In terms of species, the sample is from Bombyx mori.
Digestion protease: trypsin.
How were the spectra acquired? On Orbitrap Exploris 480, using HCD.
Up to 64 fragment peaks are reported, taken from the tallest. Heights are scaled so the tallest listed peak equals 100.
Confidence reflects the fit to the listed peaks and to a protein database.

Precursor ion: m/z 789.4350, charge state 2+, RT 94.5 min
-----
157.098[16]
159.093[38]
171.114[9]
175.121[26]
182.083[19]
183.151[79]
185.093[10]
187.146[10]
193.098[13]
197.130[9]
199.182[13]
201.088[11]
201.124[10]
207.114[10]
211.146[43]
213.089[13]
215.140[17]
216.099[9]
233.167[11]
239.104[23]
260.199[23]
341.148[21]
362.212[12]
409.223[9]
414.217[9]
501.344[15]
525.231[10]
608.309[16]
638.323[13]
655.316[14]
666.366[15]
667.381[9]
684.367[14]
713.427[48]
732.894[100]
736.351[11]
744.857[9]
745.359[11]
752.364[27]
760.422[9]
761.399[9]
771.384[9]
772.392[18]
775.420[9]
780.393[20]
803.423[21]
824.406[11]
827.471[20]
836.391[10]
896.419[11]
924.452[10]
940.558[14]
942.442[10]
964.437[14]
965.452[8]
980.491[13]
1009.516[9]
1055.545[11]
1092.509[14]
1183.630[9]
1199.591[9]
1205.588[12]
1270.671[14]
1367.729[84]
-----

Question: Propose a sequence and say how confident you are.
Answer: LPPSNELNPDQLLK, probability 0.99

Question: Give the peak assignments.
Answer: 157.098 internal PS-CO, 183.151 a2, 185.093 internal PS, 211.146 b2, 213.089 internal PD, 260.199 y2, 341.148 internal PDQ, 501.344 y4, 525.231 internal PPSNE, 638.323 b6, 684.367 y12++, 713.427 y6, 732.894 y13++, 827.471 y7, 940.558 y8, 1183.630 y10, 1205.588 b11, 1270.671 y11, 1367.729 y12

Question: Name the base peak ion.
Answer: The ion observed at m/z 732.894 is y13++. It represents the last 13 residues (PPSNELNPDQLLK), charge 2+.

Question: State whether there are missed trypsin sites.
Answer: No site was missed.

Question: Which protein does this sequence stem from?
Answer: Rho GTPase-activating protein 1 (A0A8R2LUN2), residues 136 to 149.